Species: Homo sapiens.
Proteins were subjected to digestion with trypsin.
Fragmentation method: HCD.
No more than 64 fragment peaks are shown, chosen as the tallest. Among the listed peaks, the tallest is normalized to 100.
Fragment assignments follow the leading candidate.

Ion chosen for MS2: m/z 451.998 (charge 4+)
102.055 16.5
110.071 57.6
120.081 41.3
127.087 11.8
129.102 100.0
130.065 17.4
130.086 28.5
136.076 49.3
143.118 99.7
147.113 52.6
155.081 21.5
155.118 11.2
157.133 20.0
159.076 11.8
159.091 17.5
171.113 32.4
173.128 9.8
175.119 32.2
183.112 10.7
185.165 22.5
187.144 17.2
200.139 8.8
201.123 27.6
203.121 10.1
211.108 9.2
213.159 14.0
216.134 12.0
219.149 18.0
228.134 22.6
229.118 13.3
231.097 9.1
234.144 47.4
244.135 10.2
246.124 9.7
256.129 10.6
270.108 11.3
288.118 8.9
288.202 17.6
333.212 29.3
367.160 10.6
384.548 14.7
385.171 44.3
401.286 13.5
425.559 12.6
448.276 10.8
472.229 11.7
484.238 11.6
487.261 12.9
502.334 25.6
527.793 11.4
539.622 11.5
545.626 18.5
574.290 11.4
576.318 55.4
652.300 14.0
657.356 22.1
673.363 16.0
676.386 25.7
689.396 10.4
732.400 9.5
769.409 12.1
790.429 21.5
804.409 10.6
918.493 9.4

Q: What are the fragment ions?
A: {"y1": 147.113, "y2": 234.144, "y3": 333.212, "y6": 732.400, "y9 2+": 527.793, "y10 2+": 576.318, "y10 3+": 384.548, "y14 2+": 769.409, "y15 3+": 545.626, "b2": 171.113, "y1-H2O": 129.102, "y1-NH3": 130.086, "y2-H2O": 216.134, "a2": 143.118, "internal-PGT": 256.129, "internal-GTE-H2O": 270.108, "internal-GTE": 288.118, "internal-PGTE": 385.171, "internal-PGTEV": 484.238, "imm. E": 102.055, "imm. H": 110.071, "imm. W": 159.091}

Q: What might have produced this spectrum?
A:
1. AVPGTEVPGHKNWVVSK (99%)

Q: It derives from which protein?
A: Nucleolar protein 8 (NOL8, Q76FK4), residues 129 to 145.

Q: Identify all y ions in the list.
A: y1, y2, y3, y6, y9, y10, y14 and y15.

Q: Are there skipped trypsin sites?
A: Cleavage did not occur after K11; the total is 1.

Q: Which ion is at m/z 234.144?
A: m/z 234.144, ion y2, the last 2 residues (SK), charge 1+.